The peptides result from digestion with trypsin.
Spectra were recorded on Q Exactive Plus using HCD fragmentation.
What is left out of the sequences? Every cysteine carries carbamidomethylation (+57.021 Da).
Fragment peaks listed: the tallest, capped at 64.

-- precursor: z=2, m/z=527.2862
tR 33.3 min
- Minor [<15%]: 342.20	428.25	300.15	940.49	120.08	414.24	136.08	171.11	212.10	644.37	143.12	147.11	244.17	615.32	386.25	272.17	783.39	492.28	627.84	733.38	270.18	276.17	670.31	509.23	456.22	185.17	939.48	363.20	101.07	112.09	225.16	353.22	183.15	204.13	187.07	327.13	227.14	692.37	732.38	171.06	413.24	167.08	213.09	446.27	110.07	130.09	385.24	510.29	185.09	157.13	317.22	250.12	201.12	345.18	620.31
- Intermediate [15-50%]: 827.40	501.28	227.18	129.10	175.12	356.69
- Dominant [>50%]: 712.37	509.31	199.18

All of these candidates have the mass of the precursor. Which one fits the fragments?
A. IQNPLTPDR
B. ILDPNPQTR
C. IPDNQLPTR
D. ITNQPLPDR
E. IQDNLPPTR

Candidate B. b and y ions matched in the spectrum: 2 for A, 10 for B, 3 for C, 3 for D and 3 for E.

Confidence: 0.99
Assignments:
175.12 → y1 +R
276.17 → y2 +T
501.28 → y4 +PQ
615.32 → y5 +N
712.37 → y6 +P
356.69 → y6++
827.40 → y7 +D
940.49 → y8 +L
227.18 → b2 +IL
342.20 → b3 +D
199.18 → a2
185.09 → int(DP-CO)
212.10 → int(PN)
213.09 → int(DP)
327.13 → int(DPN)
101.07 → Imm-Q
112.09 → Imm-R-NH3